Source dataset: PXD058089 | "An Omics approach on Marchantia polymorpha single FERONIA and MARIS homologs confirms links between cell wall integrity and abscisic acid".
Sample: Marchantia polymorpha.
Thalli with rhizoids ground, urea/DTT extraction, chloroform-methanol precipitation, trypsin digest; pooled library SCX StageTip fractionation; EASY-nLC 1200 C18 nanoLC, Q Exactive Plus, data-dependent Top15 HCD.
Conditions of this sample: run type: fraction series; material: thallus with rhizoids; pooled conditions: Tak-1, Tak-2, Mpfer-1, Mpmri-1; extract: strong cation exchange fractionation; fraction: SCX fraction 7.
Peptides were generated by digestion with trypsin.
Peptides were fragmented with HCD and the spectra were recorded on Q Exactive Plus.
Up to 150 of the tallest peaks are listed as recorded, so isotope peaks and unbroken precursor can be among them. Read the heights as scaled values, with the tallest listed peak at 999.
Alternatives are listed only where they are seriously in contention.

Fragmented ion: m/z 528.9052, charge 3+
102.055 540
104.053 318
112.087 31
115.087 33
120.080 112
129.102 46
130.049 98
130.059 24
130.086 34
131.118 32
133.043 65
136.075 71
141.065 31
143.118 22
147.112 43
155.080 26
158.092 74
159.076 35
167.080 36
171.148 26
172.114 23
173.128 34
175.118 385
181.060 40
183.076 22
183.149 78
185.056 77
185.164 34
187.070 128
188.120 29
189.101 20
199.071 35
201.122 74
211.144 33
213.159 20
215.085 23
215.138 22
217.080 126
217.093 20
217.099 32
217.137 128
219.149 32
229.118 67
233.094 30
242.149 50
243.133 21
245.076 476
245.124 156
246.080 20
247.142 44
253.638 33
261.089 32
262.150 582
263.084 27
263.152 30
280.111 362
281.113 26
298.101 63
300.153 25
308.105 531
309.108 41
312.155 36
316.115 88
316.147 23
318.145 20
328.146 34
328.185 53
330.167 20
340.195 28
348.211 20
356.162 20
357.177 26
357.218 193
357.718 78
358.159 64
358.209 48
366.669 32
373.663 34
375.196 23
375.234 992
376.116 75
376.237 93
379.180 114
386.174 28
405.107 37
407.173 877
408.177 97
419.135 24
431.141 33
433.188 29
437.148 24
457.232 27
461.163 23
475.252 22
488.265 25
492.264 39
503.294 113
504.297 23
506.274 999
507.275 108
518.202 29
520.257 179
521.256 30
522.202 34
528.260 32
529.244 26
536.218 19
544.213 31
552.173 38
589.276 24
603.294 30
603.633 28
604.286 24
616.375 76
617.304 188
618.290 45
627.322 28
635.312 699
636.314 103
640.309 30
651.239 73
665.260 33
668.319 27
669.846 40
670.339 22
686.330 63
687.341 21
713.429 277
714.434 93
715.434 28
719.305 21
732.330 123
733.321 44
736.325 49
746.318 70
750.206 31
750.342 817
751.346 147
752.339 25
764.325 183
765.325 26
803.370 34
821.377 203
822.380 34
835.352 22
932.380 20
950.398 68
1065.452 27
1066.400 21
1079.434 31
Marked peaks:
175.118 → y1 +R
262.150 → y2 +S
375.234 → y3 +L
188.120 → y3^2
506.274 → y4 +M
253.638 → y4^2
635.312 → y5 +E
750.342 → y6 +D
821.377 → y7 +A
1065.452 → y9 +DE
308.105 → b2 +C(cam)F
407.173 → b3 +V
520.257 → b4 +L
764.325 → b6 +DE
1079.434 → b9 +ADE
158.092 → y1-17
245.124 → y2-17
358.209 → y3-17
488.265 → y4-18
617.304 → y5-18
618.290 → y5-17
732.330 → y6-18
733.321 → y6-17
366.669 → y6-18^2
803.370 → y7-18
746.318 → b6-18
932.380 → b8-18
133.043 → a1
280.111 → a2
379.180 → a3
492.264 → a4
736.325 → a6
159.076 → int AD-28
173.128 → int LS-28
185.164 → int VL-28
187.070 → int AD
201.122 → int LS
213.159 → int VL
217.080 → int DE-28
219.149 → int FV-28
229.118 → int LD
233.094 → int EM-28
245.076 → int DE
247.142 → int FV
261.089 → int EM
298.101 → int DEA-18
316.115 → int DEA
328.185 → int VLD
358.159 → int LDE
376.116 → int DEM
431.141 → int DEAD
475.252 → int FVLD
102.055 → imm E
104.053 → imm M
112.087 → imm R-17
120.080 → imm F
246.080 → int DE 13C
263.152 → y2 13C
281.113 → a2 13C
309.108 → b2 13C
376.237 → y3 13C
408.177 → b3 13C
507.275 → y4 13C
521.256 → b4 13C
636.314 → y5 13C
751.346 → y6 13C
765.325 → b6 13C
822.380 → y7 13C
Proposed sequence: C(cam)FVLDEADEMLSR
Reliability: confident
Mods: carbamidomethylation on C1; Monoisotopic mass: 1583.6960 Da; Share of listed intensity explained: 77%; Protein: RNA helicase (AXG93_3661s1020, A0A176VKJ8)